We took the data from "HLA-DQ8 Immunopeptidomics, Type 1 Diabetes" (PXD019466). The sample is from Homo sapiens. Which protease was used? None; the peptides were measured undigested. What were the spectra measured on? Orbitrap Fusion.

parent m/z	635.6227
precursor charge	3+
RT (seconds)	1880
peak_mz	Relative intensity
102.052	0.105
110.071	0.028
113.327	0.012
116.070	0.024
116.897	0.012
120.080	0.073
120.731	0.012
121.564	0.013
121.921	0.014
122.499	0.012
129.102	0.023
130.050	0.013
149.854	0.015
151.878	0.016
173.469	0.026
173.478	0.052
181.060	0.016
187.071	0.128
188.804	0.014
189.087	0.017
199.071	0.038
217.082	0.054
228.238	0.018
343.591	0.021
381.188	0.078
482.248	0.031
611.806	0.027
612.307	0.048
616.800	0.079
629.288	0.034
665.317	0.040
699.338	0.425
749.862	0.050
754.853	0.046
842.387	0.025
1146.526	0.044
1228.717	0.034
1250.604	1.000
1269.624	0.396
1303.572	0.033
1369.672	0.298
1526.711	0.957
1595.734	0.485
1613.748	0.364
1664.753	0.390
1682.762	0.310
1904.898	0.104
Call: SGVHHFARAASEFESSEG (prob. 90%)
Modifications: none | Molecular formula: C81H117N25O29 | Explained intensity: 69% | Bonds covered: 7 of 17 | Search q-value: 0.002 | Taxon: Homo sapiens | Neutral mass: 1903.846 Da | Order not shown by the fragments: S1-H4, H5-F6, A7-A9, A10-E12, S16-G18
Peak labels:
m/z 110.071: imm H
m/z 120.080: imm F
m/z 187.071: y2-H2O
m/z 189.087: int. SE-CO
m/z 199.071: int. SE-H2O
m/z 217.082: int. SE
m/z 381.188: b4
m/z 482.248: b9 2+
m/z 616.800: b12-H2O 2+
m/z 665.317: b6
m/z 699.338: b13 2+
m/z 754.853: b14-H2O 2+
m/z 1250.604: b12
m/z 1526.711: b14
m/z 1595.734: b15-H2O
m/z 1613.748: b15
m/z 1682.762: b16-H2O